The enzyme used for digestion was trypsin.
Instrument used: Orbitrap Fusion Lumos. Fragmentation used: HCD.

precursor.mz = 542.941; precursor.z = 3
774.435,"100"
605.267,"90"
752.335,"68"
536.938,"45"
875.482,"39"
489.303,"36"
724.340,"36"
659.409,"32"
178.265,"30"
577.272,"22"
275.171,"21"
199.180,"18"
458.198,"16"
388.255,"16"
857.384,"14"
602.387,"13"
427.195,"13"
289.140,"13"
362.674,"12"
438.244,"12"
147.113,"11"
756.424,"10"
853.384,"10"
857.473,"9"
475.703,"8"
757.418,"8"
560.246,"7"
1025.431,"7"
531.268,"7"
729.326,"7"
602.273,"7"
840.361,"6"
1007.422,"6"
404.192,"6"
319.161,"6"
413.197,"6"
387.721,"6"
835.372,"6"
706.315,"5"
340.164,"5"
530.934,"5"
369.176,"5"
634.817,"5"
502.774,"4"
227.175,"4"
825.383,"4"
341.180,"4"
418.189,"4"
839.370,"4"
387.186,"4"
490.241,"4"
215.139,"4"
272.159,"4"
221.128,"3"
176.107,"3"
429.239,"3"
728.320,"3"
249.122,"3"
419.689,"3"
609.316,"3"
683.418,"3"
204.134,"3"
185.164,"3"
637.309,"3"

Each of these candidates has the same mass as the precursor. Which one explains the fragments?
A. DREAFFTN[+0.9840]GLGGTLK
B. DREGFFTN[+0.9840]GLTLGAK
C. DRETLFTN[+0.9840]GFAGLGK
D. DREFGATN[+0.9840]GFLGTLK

Which one? B, DREGFFTN[+0.9840]GLTLGAK. Per candidate, the matched b and y ions number 1 for A, 16 for B, 2 for C and 2 for D.

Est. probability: 0.99
Matched peaks:
147.113,y1+
215.139,int. LT
221.128,int. FT-CO
249.122,int. FT
272.159,int. GLT
275.171,y3+
387.186,int. TN[+0.9840]GL
387.721,y8++
388.255,y4+
418.189,b7-H2O++
427.195,b7++
429.239,y9-H2O++
438.244,y9++
458.198,b4+
475.703,b8-H2O++
489.303,y5+
490.241,int. REGF
502.774,y10-H2O++
536.938,prec-H2O+++
577.272,a5+
602.387,y6+
605.267,b5+
659.409,y7+
724.340,a6+
752.335,b6+
756.424,y8-H2O+
774.435,y8+
825.383,a7+
835.372,b7-H2O+
853.384,b7+
857.473,y9-H2O+
875.482,y9+
1007.422,b9-H2O+
1025.431,b9+